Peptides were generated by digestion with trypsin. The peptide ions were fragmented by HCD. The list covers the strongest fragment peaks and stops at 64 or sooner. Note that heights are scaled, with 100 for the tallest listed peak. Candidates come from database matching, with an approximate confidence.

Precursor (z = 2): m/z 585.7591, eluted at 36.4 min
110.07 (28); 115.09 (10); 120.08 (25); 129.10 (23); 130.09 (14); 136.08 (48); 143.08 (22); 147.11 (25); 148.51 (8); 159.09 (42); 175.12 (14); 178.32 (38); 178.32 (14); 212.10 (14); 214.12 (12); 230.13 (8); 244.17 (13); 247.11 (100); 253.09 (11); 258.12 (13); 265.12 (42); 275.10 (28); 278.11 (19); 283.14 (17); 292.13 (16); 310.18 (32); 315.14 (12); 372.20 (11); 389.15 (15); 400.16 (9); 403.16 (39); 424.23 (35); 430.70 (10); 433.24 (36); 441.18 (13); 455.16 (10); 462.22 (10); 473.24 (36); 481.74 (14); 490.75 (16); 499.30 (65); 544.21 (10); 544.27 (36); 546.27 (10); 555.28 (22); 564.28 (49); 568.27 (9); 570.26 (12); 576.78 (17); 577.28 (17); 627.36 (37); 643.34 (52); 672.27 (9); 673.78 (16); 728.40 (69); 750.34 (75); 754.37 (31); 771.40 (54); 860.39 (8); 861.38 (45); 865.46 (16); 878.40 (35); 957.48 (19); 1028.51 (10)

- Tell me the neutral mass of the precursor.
  Result 1169.504 Da; calc: (m/z − 1.00728) × 2.

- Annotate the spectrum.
  m/z 147.11: y1 +K
m/z 310.18: y2 +Y
m/z 473.24: y3 +Y
m/z 750.34: y5 +YN
m/z 878.40: y6 +Q
m/z 129.10: y1-18
m/z 130.09: y1-17
m/z 570.26: y4-17
m/z 861.38: y6-17
m/z 275.10: b2-18
m/z 403.16: b3-18
m/z 265.12: a2
m/z 441.18: internal YNY
m/z 136.08: Imm-Y

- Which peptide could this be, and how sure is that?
  - EYQYNYYK (0.99)
Another precursor seems to contribute: AAAWQVADNPK [z=2] - b2 143.08, b3 214.12, y2 244.17, y5 544.27, y6 643.34, y7 771.40, y8 957.48, y9 1028.51